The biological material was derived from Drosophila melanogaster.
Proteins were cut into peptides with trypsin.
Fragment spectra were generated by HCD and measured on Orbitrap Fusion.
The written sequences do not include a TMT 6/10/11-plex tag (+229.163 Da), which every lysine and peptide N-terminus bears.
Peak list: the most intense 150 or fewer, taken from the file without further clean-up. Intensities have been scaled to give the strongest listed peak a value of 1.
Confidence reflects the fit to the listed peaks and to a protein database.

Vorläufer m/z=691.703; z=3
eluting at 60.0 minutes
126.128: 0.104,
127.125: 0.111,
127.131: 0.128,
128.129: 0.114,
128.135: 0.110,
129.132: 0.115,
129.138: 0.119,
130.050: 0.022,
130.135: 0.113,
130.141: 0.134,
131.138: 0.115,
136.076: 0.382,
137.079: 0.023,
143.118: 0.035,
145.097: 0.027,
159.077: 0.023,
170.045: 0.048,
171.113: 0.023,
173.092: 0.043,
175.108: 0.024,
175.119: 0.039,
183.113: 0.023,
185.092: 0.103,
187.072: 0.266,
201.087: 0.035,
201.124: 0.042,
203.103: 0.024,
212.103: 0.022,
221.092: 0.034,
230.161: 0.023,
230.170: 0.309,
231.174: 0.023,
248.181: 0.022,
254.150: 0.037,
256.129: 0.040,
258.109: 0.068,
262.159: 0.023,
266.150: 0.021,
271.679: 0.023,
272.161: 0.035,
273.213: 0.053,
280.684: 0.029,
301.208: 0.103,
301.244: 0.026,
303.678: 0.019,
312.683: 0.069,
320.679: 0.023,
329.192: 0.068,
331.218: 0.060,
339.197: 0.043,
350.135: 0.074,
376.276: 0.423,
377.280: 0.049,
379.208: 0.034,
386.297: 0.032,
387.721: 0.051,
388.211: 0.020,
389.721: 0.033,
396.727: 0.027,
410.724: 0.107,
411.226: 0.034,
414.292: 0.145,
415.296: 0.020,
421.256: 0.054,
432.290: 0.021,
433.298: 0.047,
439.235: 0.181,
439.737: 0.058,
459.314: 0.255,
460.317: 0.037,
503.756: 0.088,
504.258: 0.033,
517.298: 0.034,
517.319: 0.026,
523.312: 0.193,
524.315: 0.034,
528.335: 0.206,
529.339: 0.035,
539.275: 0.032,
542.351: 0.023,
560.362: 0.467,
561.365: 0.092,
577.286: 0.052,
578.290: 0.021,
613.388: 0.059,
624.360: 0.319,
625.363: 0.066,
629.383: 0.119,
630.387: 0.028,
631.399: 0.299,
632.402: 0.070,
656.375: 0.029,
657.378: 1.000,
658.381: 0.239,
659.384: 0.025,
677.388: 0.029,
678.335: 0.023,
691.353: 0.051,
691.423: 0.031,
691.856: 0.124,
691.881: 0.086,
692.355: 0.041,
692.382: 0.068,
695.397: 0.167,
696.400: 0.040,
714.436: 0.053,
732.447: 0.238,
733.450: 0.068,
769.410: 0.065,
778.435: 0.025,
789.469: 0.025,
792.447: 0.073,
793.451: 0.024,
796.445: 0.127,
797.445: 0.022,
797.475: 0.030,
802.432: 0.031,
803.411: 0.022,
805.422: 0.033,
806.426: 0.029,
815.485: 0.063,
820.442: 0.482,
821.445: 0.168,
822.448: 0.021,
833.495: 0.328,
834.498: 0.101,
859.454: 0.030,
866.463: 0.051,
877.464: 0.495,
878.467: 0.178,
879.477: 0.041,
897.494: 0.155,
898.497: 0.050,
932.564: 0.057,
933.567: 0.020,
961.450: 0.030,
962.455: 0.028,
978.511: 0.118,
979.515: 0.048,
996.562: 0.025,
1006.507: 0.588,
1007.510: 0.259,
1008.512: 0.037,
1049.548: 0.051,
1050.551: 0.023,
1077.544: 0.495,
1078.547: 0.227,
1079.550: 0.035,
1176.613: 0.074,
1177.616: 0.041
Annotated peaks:
| m/z | ion |
|---|---|
| 376.276 | y1 +K |
| 523.312 | y2 +M[+15.9949] |
| 262.159 | y2++ |
| 624.360 | y3 +T |
| 312.683 | y3++ |
| 695.397 | y4 +A |
| 796.445 | y5 +T |
| 897.494 | y6 +T |
| 996.562 | y7 +V |
| 301.208 | b1 +A |
| 414.292 | b2 +I |
| 528.335 | b3 +N |
| 657.378 | b4 +E |
| 820.442 | b5 +Y |
| 877.464 | b6 +G |
| 1006.507 | b7 +E |
| 1077.544 | b8 +A |
| 1176.613 | b9 +V |
| 459.314 | y2-CH4SO |
| 230.161 | y2-CH4SO++ |
| 560.362 | y3-CH4SO |
| 280.684 | y3-CH4SO++ |
| 303.678 | y3-H2O++ |
| 631.399 | y4-CH4SO |
| 677.388 | y4-H2O |
| 339.197 | y4-H2O++ |
| 732.447 | y5-CH4SO |
| 778.435 | y5-H2O |
| 389.721 | y5-H2O++ |
| 833.495 | y6-CH4SO |
| 932.564 | y7-CH4SO |
| 802.432 | b5-H2O |
| 803.411 | b5-NH3 |
| 859.454 | b6-H2O |
| 273.213 | a1 |
| 386.297 | a2 |
| 629.383 | a4 |
| 792.447 | a5 |
| 978.511 | a7 |
| 1049.548 | a8 |
| 143.118 | AV-CO internal |
| 145.097 | TA-CO internal |
| 159.077 | GE-CO internal |
| 171.113 | AV internal |
| 173.092 | TA internal |
| 175.108 | TT-CO internal |
| 183.113 | VT-H2O internal |
| 185.092 | TT-H2O internal |
| 187.072 | GE internal |
| 201.087 | EA internal |
| 201.124 | VT internal |
| 203.103 | TT internal |
| 221.092 | YG internal |
| 254.150 | AVT-H2O internal |
| 258.109 | GEA internal |
| 272.161 | AVT internal |
| 350.135 | EYG internal |
| 136.076 | immonium Y |
| 230.170 | tag ion |
| 126.128 | tag reporter |
| 127.125 | tag reporter |
| 127.131 | tag reporter |
| 128.129 | tag reporter |
| 128.135 | tag reporter |
| 129.132 | tag reporter |
| 129.138 | tag reporter |
| 130.135 | tag reporter |
| 130.141 | tag reporter |
| 131.138 | tag reporter |
| 137.079 | immonium Y isotope |
| 231.174 | tag ion isotope |
| 377.280 | y1 isotope |
| 415.296 | b2 isotope |
| 460.317 | y2-CH4SO isotope |
| 524.315 | y2 isotope |
| 529.339 | b3 isotope |
| 561.365 | y3-CH4SO isotope |
| 625.363 | y3 isotope |
| 630.387 | a4 isotope |
| 632.402 | y4-CH4SO isotope |
| 658.381 | b4 isotope |
| 659.384 | b4 2nd isotope |
| 696.400 | y4 isotope |
| 733.450 | y5-CH4SO isotope |
| 793.451 | a5 isotope |
| 797.445 | y5 isotope |
| 821.445 | b5 isotope |
| 822.448 | b5 2nd isotope |
| 834.498 | y6-CH4SO isotope |
| 878.467 | b6 isotope |
| 879.477 | b6 2nd isotope |
| 898.497 | y6 isotope |
| 933.567 | y7-CH4SO isotope |
| 979.515 | a7 isotope |
| 1007.510 | b7 isotope |
| 1008.512 | b7 2nd isotope |
| 1050.551 | a8 isotope |
| 1078.547 | b8 isotope |
| 1079.550 | b8 2nd isotope |
| 1177.616 | b9 isotope |
Proposed peptide: AINEYGEAVTTATM[+15.9949]K
Match probability: 99%
Close rivals: none in contention
Matched intensity: 84% | Bond coverage: 14 of 14 | Residues whose order the peaks leave open: none